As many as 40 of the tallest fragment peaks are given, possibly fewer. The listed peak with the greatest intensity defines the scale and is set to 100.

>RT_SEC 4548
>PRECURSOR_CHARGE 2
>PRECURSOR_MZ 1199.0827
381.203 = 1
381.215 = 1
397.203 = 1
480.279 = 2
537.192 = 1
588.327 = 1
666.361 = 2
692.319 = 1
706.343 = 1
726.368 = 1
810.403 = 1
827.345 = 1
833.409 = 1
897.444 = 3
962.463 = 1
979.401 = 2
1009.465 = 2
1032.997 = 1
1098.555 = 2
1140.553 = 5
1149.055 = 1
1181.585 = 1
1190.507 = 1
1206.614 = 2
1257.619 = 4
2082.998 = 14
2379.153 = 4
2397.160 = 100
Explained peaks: 381.215 = y3 | 480.279 = y4 | 666.361 = y5 | 810.403 = y7 | 827.345 = b8 | 897.444 = y8 | 1009.465 = b10-H2O | 1032.997 = y20-H2O^2 | 1098.555 = y21^2 | 1140.553 = b11 | 1257.619 = y12 | 2082.998 = y20 | 2397.160 = p
Best match: SNLPADDNSLISSSVSGSWVFSK
Est. probability: 0.90
Other possibilities: none in contention
Modified residues: none; Elemental formula: C104H161N27O38; Precursor mass error: +0.5 ppm; Source protein: SusC-like TonB-dependent receptor (Fjoh_0403, A5FMY7); Position in protein: 660-682; Organism: Flavobacterium johnsoniae; Residues whose order the peaks leave open: S1-N2, P4-N8, S9-I11, S12-V15, G17-S18, F21-K23

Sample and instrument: The sample material stems from Flavobacterium johnsoniae. Sample conditions: medium: CYE medium. The protease here was trypsin. Which instrument? timsTOF Pro.